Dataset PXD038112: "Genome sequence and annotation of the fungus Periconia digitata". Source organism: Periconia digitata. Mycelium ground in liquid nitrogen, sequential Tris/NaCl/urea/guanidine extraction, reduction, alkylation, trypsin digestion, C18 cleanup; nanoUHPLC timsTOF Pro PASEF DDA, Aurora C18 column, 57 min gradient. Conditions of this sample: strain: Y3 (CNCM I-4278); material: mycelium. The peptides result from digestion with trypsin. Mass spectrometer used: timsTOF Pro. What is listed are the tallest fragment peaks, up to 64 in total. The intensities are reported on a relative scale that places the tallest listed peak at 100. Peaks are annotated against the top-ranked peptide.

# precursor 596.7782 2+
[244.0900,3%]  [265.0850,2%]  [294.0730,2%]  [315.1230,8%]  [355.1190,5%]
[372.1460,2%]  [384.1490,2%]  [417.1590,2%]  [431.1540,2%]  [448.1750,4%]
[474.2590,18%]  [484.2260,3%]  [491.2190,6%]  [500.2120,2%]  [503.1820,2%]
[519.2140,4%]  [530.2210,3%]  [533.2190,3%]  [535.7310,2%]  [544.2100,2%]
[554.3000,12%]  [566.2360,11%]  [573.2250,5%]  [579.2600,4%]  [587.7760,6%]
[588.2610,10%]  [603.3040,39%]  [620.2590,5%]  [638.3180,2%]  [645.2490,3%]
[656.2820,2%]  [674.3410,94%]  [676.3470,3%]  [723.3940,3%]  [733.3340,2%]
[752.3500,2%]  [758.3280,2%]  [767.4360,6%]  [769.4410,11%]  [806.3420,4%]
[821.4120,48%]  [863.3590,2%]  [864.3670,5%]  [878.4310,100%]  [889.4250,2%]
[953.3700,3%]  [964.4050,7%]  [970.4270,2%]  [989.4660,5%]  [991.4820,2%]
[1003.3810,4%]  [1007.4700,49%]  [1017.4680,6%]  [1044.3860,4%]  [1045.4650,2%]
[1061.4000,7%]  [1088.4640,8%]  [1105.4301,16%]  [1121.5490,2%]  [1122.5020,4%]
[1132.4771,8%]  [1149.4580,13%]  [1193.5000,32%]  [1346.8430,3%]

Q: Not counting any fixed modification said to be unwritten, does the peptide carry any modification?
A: Modifications to report: none.

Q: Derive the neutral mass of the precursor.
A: The m/z less the proton mass (1.00728), all multiplied by 2, is 1191.542 Da.

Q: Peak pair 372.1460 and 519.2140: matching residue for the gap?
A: The spacing of 147.0680 matches phenylalanine (F), whose residue mass is 147.0684.

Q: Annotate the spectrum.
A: int. NE at 244.0900 | b3 at 315.1230 | b4-NH3 at 355.1190 | b4 at 372.1460 | int. NEGF at 448.1750 | y4 at 474.2590 | a5 at 491.2190 | b5 at 519.2140 | b6-NH3 at 573.2250 | precursor-H2O++ at 587.7760 | precursor-NH3++ at 588.2610 | y5 at 603.3040 | y6 at 674.3410 | y7 at 821.4120 | y8 at 878.4310 | y9-H2O at 989.4660 | y9 at 1007.4700

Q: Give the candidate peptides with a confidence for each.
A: ANEGFAEELGR (prob. 99%)